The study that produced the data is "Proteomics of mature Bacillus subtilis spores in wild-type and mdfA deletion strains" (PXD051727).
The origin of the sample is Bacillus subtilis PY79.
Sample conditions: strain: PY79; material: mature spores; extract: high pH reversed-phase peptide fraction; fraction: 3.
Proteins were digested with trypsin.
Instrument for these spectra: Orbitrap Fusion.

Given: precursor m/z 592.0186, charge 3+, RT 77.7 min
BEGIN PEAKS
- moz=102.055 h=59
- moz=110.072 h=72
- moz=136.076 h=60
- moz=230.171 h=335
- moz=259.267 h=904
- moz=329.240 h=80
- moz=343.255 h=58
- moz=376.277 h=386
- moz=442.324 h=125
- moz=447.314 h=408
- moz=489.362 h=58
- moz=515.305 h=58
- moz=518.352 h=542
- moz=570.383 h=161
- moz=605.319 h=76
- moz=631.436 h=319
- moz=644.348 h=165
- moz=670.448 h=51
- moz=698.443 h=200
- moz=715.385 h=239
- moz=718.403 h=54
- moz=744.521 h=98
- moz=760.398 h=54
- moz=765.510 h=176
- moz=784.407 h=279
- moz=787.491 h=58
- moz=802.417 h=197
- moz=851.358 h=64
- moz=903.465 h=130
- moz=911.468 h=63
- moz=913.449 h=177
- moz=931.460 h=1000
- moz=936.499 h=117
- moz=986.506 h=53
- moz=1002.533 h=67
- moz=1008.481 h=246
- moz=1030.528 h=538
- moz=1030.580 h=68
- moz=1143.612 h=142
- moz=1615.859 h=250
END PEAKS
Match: [TMT6plex]-VGEEASEVIIAAK[TMT6plex]
Confidence: 99%
Molecular formula: C73[13C]8H138N16[15N]2O25
Bond coverage: 11 of 12
Source protein: Histidine biosynthesis bifunctional protein HisIE (hisI, O34912)
Taxon: Bacillus subtilis
Observed mass: 1773.034 Da
Order taken from the database: G2-E3
Peak annotations:
BEGIN PEAKS
- moz=102.055 h=59 id=imm E
- moz=110.072 h=72 id=unassigned
- moz=136.076 h=60 id=unassigned
- moz=230.171 h=335 id=intact tag
- moz=259.267 h=904 id=unassigned
- moz=329.240 h=80 id=b1
- moz=343.255 h=58 id=unassigned
- moz=376.277 h=386 id=y1
- moz=442.324 h=125 id=unassigned
- moz=447.314 h=408 id=y2
- moz=489.362 h=58 id=unassigned
- moz=515.305 h=58 id=b3
- moz=518.352 h=542 id=y3
- moz=570.383 h=161 id=unassigned
- moz=605.319 h=76 id=unassigned
- moz=631.436 h=319 id=y4
- moz=644.348 h=165 id=b4
- moz=670.448 h=51 id=unassigned
- moz=698.443 h=200 id=unassigned
- moz=715.385 h=239 id=b5
- moz=718.403 h=54 id=unassigned
- moz=744.521 h=98 id=y5
- moz=760.398 h=54 id=unassigned
- moz=765.510 h=176 id=unassigned
- moz=784.407 h=279 id=b6-H2O
- moz=787.491 h=58 id=unassigned
- moz=802.417 h=197 id=b6
- moz=851.358 h=64 id=unassigned
- moz=903.465 h=130 id=a7
- moz=911.468 h=63 id=unassigned
- moz=913.449 h=177 id=b7-H2O
- moz=931.460 h=1000 id=b7
- moz=936.499 h=117 id=unassigned
- moz=986.506 h=53 id=unassigned
- moz=1002.533 h=67 id=a8
- moz=1008.481 h=246 id=unassigned
- moz=1030.528 h=538 id=b8
- moz=1030.580 h=68 id=unassigned
- moz=1143.612 h=142 id=b9
- moz=1615.859 h=250 id=unassigned
END PEAKS